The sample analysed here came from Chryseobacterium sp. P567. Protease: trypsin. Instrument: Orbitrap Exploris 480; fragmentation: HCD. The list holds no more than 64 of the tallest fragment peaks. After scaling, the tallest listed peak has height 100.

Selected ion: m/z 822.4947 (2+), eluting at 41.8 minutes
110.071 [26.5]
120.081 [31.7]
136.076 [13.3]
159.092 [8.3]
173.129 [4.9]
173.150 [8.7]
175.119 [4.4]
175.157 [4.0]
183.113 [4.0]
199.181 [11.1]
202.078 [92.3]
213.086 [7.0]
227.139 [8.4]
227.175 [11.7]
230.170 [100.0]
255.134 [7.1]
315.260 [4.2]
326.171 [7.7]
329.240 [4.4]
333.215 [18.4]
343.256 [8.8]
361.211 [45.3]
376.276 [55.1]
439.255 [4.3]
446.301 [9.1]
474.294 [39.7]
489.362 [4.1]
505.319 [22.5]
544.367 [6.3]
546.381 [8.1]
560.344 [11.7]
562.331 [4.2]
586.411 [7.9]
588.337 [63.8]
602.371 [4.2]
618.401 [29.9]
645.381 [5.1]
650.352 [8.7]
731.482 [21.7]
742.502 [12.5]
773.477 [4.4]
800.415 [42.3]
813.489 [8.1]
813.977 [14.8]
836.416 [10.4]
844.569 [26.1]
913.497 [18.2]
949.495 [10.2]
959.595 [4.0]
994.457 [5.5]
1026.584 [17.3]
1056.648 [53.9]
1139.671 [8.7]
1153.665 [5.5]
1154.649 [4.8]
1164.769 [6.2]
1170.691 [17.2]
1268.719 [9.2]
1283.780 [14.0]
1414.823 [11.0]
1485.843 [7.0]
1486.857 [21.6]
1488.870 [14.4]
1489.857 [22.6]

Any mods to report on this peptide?
Yes, as follows: a TMT 6/10/11-plex tag on the N-terminus and a TMT 6/10/11-plex tag on K10.

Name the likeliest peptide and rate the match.
1) (+229.16)-MLNPDIILEK(+229.16) - high, 99%

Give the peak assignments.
{"376.276": "y1", "505.319": "y2", "618.401": "y3", "731.482": "y4", "844.569": "y5", "959.595": "y6", "1056.648": "y7", "1170.691": "y8", "1283.780": "y9", "361.211": "b1", "474.294": "b2", "588.337": "b3", "800.415": "b5", "913.497": "b6", "1026.584": "b7", "1139.671": "b8", "1268.719": "b9", "1153.665": "y8-NH3", "333.215": "a1", "446.301": "a2", "560.344": "a3", "813.489": "p-H2O²⁺", "813.977": "p-NH3²⁺", "199.181": "int II-CO", "213.086": "int PD", "227.175": "int II", "326.171": "int PDI", "439.255": "int PDII", "230.170": "whole tag"}

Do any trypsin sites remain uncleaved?
None.

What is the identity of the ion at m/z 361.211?
The peak at m/z 361.211 comes from b1, that is, the first residue (M), charge 1+.